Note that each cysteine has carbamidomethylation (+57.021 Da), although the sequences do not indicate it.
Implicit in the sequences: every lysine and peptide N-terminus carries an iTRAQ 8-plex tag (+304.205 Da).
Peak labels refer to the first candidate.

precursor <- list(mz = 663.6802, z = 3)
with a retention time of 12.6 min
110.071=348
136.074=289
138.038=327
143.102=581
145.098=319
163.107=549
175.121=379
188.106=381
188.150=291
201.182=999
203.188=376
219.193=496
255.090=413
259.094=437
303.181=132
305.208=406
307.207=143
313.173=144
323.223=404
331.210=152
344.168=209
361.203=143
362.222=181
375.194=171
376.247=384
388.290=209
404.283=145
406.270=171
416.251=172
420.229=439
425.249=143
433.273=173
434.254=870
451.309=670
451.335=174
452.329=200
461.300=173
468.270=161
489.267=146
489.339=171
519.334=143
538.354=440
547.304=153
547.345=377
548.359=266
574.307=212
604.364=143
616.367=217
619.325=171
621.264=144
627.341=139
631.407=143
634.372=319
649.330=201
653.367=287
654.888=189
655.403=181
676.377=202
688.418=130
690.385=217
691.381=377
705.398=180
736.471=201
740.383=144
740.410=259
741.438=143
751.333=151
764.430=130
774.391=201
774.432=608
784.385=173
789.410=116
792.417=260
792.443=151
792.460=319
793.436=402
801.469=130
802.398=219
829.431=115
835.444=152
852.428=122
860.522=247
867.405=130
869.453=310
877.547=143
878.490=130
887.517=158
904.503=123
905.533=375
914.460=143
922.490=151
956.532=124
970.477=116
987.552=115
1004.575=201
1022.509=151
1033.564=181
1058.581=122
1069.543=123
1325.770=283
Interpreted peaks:
mz,ion
538.354,y2
653.367,y3
740.410,y4
869.453,y5
434.254,b1
547.345,b2
634.372,b3
691.381,b4
792.443,b5
905.533,b6
1033.564,b7
852.428,y5-NH3
616.367,b3-H2O
774.432,b5-H2O
887.517,b6-H2O
519.334,a2
Proposed sequence: ELSGTLQSESDSK
Confidence: near certain
Not ruled out: none
Chemical formula: C69[13C]14H141N21[15N]2O32; Calculated mass: 1988.0523 Da; Precursor mass error: -16.9 ppm; Bonds covered: 11 of 12; Neutral mass: 1988.019 Da

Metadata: Species sampled: Arachis hypogaea. The sample: run type: fraction series; material: shell; extract: high-pH reversed-phase peptide fraction; itraq channels: mixed treatment conditions. Digestion protease: trypsin. For these measurements the instrument was TripleTOF 5600.